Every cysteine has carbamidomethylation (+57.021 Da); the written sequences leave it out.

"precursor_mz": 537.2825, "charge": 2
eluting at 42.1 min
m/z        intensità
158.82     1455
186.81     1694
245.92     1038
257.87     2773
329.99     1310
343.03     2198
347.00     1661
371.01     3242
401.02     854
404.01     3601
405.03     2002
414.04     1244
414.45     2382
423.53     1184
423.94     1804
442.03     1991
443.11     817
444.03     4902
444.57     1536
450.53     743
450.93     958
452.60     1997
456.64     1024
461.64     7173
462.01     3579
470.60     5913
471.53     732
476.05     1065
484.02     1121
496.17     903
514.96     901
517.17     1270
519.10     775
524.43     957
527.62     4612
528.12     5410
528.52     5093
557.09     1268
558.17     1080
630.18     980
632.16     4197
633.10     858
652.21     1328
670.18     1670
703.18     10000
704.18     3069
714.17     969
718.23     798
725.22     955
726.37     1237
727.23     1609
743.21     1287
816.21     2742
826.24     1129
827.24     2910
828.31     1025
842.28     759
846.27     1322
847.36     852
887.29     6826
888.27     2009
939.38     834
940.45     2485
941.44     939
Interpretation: SVAIADLGGDR, probability 99%
Mods: none; Precursor mass error: -0.8 ppm; Cleavages seen: 7 of 10; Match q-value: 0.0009; Measured neutral mass: 1072.550 Da; Termini: one end was not made by the enzyme; Order not fixed by the main ion series: S1-V2, G9-R11
Peaks accounted for: {"a2": 158.82, "b2": 186.81, "b3": 257.87, "y3-NH3": 329.99, "a4": 343.03, "y3": 347.00, "b4": 371.01, "y4": 404.01, "a5": 414.04, "b5": 442.03, "b5 isotope": 443.11, "y9++": 444.03, "y5": 517.17, "precursor-H2O++": 528.12, "b6": 557.09, "y6": 632.16, "y6 isotope": 633.10, "b7-H2O": 652.21, "b7": 670.18, "y7": 703.18, "y7 isotope": 704.18, "b8": 727.23, "y8": 816.21, "y9": 887.29, "y9 isotope": 888.27}

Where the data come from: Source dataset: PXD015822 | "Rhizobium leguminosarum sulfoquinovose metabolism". The sample under study is from Rhizobium cf. leguminosarum. Conditions of this sample: material: whole cell lysate; treatment: sulfoquinovose. The protease used was trypsin. Spectra were recorded on LTQ Orbitrap Elite using CID fragmentation. Fragment tolerance: 0.5 m/z.